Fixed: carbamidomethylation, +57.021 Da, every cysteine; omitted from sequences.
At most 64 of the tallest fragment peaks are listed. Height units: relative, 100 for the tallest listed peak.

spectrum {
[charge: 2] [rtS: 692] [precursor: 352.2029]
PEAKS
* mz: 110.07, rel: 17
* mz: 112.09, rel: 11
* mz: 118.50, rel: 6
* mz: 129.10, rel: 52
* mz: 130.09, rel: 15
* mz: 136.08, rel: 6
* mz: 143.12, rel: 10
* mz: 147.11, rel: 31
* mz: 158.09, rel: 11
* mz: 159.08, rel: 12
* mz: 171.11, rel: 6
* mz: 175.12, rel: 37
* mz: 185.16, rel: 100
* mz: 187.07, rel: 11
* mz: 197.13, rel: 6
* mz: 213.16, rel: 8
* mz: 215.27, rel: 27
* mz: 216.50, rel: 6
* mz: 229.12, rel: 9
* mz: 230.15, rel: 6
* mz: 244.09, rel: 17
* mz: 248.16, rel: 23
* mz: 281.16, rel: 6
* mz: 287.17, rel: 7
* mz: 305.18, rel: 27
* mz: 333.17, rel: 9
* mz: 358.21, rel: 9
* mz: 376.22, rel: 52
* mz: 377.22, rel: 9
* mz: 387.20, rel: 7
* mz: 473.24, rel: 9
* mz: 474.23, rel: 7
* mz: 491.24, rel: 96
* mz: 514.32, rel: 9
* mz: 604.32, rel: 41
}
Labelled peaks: 147.11 -> y1; 248.16 -> y2; 305.18 -> y3; 376.22 -> y4; 491.24 -> y5; 604.32 -> y6; 213.16 -> b2; 129.10 -> y1-H2O; 130.09 -> y1-NH3; 230.15 -> y2-H2O; 287.17 -> y3-H2O; 358.21 -> y4-H2O; 473.24 -> y5-H2O; 185.16 -> a2; 159.08 -> int. GT; 187.07 -> int. DA; 229.12 -> int. ID; 244.09 -> int. DAG
First choice: VIDAGTK (confidence 0.99)
Calculated mass: 702.3912 Da | Error: +0.1 ppm | Explained intensity: 73% | Bonds covered: 6 of 6 | Protein match: Ketol-acid reductoisomerase (NADP(+)) (ilvC, P9WKJ7)

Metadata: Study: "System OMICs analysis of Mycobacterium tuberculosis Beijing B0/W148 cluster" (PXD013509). The sample material stems from Mycobacterium tuberculosis. Proteogenomic and multi-omics characterisation of Mycobacterium tuberculosis strain RUS_B0, a representative of the Beijing B0/W148 cluster, compared with reference strain H37Rv. Label-free proteomics of cultured cells was combined with genome and RNA-seq data to find expression differences, correct gene start sites and identify new genes; the H37Rv proteome came from a separate dataset. Recorded for this sample: material: cells; medium: Middlebrook 7H9 with OADC; extract: whole-cell lysate, in-gel trypsin digest. Digested with trypsin. The peptides were measured on Q Exactive.